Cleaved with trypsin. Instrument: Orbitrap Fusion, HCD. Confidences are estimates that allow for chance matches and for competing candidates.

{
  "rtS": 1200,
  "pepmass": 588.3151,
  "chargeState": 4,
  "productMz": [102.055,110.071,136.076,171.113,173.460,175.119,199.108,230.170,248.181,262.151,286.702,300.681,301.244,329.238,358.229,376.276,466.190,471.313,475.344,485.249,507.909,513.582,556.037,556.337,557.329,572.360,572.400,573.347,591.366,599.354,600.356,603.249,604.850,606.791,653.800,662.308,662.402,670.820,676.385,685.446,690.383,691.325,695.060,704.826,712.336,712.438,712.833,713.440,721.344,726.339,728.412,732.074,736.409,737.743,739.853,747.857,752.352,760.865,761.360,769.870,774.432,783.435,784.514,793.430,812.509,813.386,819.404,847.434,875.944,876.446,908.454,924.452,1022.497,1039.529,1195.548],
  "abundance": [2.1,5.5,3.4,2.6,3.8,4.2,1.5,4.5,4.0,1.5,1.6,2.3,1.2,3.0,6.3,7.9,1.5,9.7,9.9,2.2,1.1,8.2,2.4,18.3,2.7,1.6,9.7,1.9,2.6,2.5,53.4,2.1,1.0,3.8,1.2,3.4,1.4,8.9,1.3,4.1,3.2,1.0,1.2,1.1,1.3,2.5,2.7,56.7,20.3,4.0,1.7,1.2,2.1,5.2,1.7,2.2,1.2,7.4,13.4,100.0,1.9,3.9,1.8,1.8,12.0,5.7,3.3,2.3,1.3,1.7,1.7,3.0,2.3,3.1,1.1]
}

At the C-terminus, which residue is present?
Arginine (R)

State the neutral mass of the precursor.
2349.231 Da, which is the difference m/z − 1.00728 multiplied by 4.

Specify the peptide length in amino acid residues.
It contains 17 residues.

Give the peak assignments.
769.870 is y(12) 2+, 713.440 is b(4), 600.356 is b(3), 721.344 is y(11) 2+, 761.360 is y(12)-NH3 2+, 812.509 is b(5), 471.313 is b(2), 670.820 is y(10) 2+, 513.582 is y(12) 3+, 760.865 is y(12)-H2O 2+, 358.229 is b(1), 813.386 is y(6), 110.071 is H immonium, 230.170 is cleaved tag, 175.119 is y(1), 685.446 is a(4), 606.791 is y(9) 2+, 662.308 is y(10)-NH3 2+, 819.404 is y(13) 2+, 712.833 is y(11)-NH3 2+, 171.113 is int(PT-CO), 485.249 is y(7) 2+, 102.055 is E immonium, 603.249 is y(4), 784.514 is a(5), 876.446 is y(14) 2+ M+1, 572.360 is a(3), 466.190 is y(3), 199.108 is int(PT), 875.944 is y(14) 2+, 712.336 is y(11)-H2O 2+, 1195.548 is y(9)-NH3

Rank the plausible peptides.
{"[TMT6plex]-QLELVPTQNERPIHMC[Carbamidomethyl]R": "99%"}